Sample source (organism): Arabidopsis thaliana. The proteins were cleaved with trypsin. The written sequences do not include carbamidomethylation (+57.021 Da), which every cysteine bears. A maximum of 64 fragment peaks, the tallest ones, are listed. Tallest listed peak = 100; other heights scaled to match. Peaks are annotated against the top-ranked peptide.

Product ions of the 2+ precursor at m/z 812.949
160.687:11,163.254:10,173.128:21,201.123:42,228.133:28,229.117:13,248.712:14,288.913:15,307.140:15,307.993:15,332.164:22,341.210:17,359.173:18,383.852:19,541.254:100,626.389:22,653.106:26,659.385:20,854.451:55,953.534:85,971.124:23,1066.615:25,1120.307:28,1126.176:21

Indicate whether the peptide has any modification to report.
No modification to report.

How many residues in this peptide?
Peptide length = 14 residues.

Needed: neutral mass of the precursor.
(m/z − 1.00728) × 2 = 1623.883 Da.

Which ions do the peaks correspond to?
* 307.140 = y2 +CK
* 541.254 = y4 +PH
* 854.451 = y7 +SLL
* 953.534 = y8 +V
* 1066.615 = y9 +I
* 201.123 = b2 +SL
* 332.164 = b3 +M
* 173.128 = a2
* 228.133 = LN internal
* 359.173 = MLN internal

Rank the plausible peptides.
1. SLMLNIVSLLPHCK | 0.99

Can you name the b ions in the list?
b2 and b3.

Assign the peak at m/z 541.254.
The peak at m/z 541.254 comes from y4, that is, the last 4 residues (PHCK), charge 1+.

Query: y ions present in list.
y2, y4, y7, y8 and y9.